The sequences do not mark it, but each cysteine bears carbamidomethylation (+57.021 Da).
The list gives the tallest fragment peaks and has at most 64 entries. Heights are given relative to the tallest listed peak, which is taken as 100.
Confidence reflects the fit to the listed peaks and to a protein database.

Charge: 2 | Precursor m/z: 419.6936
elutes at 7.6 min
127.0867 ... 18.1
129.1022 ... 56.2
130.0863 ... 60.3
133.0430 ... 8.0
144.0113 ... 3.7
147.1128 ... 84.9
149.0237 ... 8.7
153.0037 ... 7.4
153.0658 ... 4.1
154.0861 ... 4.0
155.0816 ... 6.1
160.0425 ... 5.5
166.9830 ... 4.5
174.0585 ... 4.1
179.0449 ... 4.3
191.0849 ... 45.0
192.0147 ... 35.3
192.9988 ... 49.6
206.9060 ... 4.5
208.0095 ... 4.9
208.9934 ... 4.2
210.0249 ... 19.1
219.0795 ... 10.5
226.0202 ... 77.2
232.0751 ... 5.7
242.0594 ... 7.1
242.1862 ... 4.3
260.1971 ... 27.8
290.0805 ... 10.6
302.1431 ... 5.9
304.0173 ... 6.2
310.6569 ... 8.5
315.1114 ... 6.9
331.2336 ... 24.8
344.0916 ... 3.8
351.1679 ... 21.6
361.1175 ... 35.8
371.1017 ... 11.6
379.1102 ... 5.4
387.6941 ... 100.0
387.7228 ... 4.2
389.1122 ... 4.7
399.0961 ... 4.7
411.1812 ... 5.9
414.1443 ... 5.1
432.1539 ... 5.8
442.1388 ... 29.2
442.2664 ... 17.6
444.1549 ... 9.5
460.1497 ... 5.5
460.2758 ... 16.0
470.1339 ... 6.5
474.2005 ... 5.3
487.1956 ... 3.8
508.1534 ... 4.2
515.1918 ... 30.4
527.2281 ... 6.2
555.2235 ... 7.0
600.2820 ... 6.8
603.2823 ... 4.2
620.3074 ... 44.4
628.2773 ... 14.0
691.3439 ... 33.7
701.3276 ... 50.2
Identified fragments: y1 +K at 147.1128, y2 +L at 260.1971, y3 +A at 331.2336, y4 +E at 460.2758, y5 +C at 620.3074, y5++ at 310.6569, y6 +A at 691.3439, b2 +M(+15.99)A at 219.0795, b3 +C at 379.1102, b4 +E at 508.1534, y1-H2O at 129.1022, y1-NH3 at 130.0863, y2-H2O at 242.1862, y4-H2O at 442.2664, y5-NH3 at 603.2823, y5-NH3++ at 302.1431, b2-CH4SO at 155.0816, b3-CH4SO at 315.1114, b4-CH4SO at 444.1549, b5-CH4SO at 515.1918, b6-CH4SO at 628.2773, a2 at 191.0849, p-CH4SO++ at 387.6941, p-NH3++ at 411.1812, int ACE at 361.1175, int ACEA at 432.1539, int CEAL at 474.2005, imm(C(cam)) at 133.0430
Likeliest peptide: M(+15.99)ACEALK [very high]
PTMs: oxidation on M1
Molecular formula: C33H59N9O12S2
Precursor mass error: +0.2 ppm
From protein: NACHT, LRR and PYD domains-containing protein 5 (NLRP5, P59047)
Location: 856-862
Taxon: Homo sapiens
Measured neutral mass: 837.373 Da
Residues whose order the peaks leave open: none

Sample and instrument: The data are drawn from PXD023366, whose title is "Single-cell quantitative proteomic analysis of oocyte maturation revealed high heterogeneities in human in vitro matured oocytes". Source species: Homo sapiens. Single-cell label-free proteomics compared human oocytes at the germinal vesicle (immature) stage with metaphase II oocytes matured in vitro or in vivo, to describe protein changes during maturation and heterogeneity of in vitro matured oocytes. Several oocytes were often taken from the same donor. The protease here was trypsin. The spectra come from Q Exactive HF, and fragmentation was by HCD.